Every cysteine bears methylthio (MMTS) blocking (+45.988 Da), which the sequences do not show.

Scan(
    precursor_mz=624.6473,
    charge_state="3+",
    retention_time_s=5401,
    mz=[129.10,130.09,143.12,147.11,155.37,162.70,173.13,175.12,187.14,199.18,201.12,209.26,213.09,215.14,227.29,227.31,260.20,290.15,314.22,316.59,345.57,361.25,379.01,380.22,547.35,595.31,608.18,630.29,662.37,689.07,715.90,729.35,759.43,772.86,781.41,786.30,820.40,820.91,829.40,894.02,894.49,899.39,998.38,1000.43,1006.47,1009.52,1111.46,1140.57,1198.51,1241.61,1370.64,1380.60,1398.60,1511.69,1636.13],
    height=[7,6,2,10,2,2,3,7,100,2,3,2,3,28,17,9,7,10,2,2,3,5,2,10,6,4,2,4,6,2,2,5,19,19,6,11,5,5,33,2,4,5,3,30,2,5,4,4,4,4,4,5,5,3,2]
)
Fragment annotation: 147.11 (y1 +K), 260.20 (y2 +I), 361.25 (y3 +T), 547.35 (y5 +SV), 662.37 (y6 +D), 759.43 (y7 +P), 380.22 (y7^2), 1009.52 (y9 +D[Cation:Na]I), 1140.57 (y10 +M), 1241.61 (y11 +T), 729.35 (y13^2 +SE), 772.86 (y14^2 +S), 829.40 (y15^2 +L), 215.14 (b2 +TI), 1000.43 (b9), 1511.69 (b14), 129.10 (y1-H2O), 130.09 (y1-NH3), 820.40 (y15-H2O^2), 187.14 (a2), 173.13 (int. LS-CO), 201.12 (int. LS), 213.09 (int. PD)
Call: TILSSETMDIPDSVTIK plus a sodium ion in place of a proton (+21.982 Da), site not determined
Probability: 0.90
Precursor neutral mass: 1870.920 Da

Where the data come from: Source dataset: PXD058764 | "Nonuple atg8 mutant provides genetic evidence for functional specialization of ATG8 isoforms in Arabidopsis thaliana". Organism: Arabidopsis thaliana. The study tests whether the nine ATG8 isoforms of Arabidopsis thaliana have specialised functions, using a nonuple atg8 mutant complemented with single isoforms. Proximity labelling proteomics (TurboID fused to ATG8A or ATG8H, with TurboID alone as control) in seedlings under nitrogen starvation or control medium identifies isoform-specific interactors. Conditions of this sample: strain: Col-0; material: seedlings, 7-day-old; extract: streptavidin pull-down of biotinylated proteins, on-bead trypsin digest. The sample was digested using trypsin. Which instrument and fragmentation? Orbitrap Exploris 480 and HCD.